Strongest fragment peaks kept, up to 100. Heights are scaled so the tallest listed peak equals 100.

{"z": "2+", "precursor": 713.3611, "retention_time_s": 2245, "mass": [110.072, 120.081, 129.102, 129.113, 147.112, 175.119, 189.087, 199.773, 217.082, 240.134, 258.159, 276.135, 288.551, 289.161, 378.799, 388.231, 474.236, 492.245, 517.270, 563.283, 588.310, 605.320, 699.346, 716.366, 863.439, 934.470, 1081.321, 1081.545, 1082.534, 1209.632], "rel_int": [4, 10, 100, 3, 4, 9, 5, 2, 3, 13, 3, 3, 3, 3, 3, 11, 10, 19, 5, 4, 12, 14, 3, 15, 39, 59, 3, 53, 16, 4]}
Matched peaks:
| m/z | ion |
|---|---|
| 175.12 | y1 |
| 289.16 | y2 |
| 388.23 | y3 |
| 517.27 | y4 |
| 588.31 | y5 |
| 716.37 | y6 |
| 863.44 | y7 |
| 934.47 | y8 |
| 1081.55 | y9 |
| 1209.63 | y10 |
| 605.32 | y10++ |
| 217.08 | b2 |
| 492.25 | b4 |
| 563.28 | b5 |
| 699.35 | y6-NH3 |
| 474.24 | b4-H2O |
| 189.09 | a2 |
| 276.14 | int(FQ) |
| 120.08 | imm(F) |
| 129.11 | imm(R) |
Candidate: SEKFAFQAEVNR
Probability: 0.99
Modifications: none; Elemental formula: C63H96N18O20; Monoisotopic mass: 1424.7048 Da; Share of listed intensity explained: 65%; Bonds covered: 10 of 11; Source protein: Endoplasmin (HSP90B1, P14625); Residues: 73-84; Residues whose order the peaks leave open: S1-E2

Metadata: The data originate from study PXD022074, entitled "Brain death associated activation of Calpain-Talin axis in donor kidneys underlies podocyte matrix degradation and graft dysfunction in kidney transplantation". The origin of the sample is Homo sapiens. Sample details: run type: fraction series; material: kidney cortex biopsy, pooled; fraction: gel slice 08. The peptides result from digestion with trypsin. What were the spectra measured on? Q Exactive HF.